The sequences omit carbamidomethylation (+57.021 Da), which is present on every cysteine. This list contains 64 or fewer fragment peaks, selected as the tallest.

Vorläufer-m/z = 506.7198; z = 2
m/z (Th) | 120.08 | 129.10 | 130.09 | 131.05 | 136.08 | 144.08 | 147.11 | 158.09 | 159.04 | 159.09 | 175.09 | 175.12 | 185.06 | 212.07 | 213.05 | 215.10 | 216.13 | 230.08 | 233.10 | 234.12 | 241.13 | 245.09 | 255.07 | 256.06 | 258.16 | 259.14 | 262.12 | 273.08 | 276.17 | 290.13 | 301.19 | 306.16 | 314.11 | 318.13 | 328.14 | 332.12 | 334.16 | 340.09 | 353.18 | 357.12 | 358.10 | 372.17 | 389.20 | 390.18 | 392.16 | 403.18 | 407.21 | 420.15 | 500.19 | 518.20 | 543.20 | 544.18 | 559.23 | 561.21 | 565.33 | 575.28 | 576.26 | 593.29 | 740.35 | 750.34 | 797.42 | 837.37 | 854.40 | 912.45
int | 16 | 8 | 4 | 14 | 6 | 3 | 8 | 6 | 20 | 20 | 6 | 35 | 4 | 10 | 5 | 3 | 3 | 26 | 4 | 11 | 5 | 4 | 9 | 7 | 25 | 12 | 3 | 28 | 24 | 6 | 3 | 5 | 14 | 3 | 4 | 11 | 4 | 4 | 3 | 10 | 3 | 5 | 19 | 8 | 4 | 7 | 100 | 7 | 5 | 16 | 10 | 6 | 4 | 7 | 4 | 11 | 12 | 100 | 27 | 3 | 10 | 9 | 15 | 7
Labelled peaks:
120.08  immonium F
131.05  a1
158.09  y1-NH3
159.04  b1
159.09  immonium W
175.12  y1
233.10  internal MT
234.12  internal NF-CO
255.07  b2-H2O
256.06  b2-NH3
258.16  y2-H2O
259.14  y2-NH3
262.12  internal NF
273.08  b2
276.17  y2
290.13  internal WM-CO
306.16  internal FW-CO
318.13  internal WM
334.16  internal FW
389.20  y3-H2O
390.18  y3-NH3
392.16  a3
407.21  y3
420.15  b3
575.28  y4-H2O
576.26  y4-NH3
593.29  y4
740.35  y5
837.37  y6-NH3
854.40  y6
Candidate sequences: {"(+43.01)-DNFWMTR": "99%"}
Calculated monoisotopic mass: 1011.4233 Da; Precursor error: +1.8 ppm; Matched intensity: 71%; Stretches of unproven order: none

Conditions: Species sampled: Homo sapiens. Conditions of this sample: clinical group: histologically normal; time: adult; material: CD4+ T cells; extract: basic reversed-phase peptide fractionation; method: basic reversed-phase fractionation, LTQ Orbitrap Elite; fraction: 07. Peptides were generated by digestion with trypsin. Ions fragmented via HCD.